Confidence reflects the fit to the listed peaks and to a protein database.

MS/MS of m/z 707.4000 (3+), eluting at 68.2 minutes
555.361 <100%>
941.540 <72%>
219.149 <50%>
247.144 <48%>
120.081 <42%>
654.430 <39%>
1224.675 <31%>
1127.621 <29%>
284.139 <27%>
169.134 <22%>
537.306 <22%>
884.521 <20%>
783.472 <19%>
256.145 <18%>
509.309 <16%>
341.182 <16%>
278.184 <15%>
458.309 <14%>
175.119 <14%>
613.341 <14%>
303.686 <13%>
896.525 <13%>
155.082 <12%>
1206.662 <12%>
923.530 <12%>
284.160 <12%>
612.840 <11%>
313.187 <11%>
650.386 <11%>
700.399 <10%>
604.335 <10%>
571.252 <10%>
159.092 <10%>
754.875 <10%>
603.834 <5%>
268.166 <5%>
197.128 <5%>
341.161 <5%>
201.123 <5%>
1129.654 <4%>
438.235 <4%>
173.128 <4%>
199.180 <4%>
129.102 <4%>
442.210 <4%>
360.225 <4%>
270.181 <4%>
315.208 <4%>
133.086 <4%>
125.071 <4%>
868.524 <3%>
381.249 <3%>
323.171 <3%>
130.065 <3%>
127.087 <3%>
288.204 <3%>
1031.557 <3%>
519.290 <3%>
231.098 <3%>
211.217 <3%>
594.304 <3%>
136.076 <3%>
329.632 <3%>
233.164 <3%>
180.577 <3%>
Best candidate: FVLPVSGPVPWGTEVPGLIR
How sure: 99%
Runners-up: none close
PTMs: none; Theoretical neutral mass: 2119.1830 Da; Error: -2.3 ppm; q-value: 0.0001; From protein: Protein OSCP1 (OSCP1, Q8WVF1); Position in protein: 198-217; Species: Homo sapiens
Fragment matches: 120.081: Imm-F, 127.087: GP-CO internal, 155.082: GP internal, 159.092: Imm-W, 169.134: PV-CO internal, 175.119: y1, 197.128: PV internal, 219.149: a2, 231.098: TE internal, 247.144: b2, 256.145: PW-CO internal, 268.166: PGL internal, 278.184: y5^2, 284.139: PW internal, 284.160: PVS internal, 288.204: y2, 341.161: PWG internal, 341.182: PVSG internal, 360.225: b3, 381.249: PGLI internal, 438.235: PVSGP internal, 442.210: PWGT internal, 458.309: y4, 537.306: PVSGPV internal, 555.361: y5, 571.252: PWGTE internal, 603.834: y11-H2O^2, 612.840: y11^2, 613.341: y11^2+i, 654.430: y6, 700.399: b7, 783.472: y7, 868.524: a9, 884.521: y8, 896.525: b9, 923.530: y9-H2O, 941.540: y9, 1127.621: y10, 1206.662: y11-H2O, 1224.675: y11

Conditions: Protease used: trypsin. Method used for fragmentation: HCD.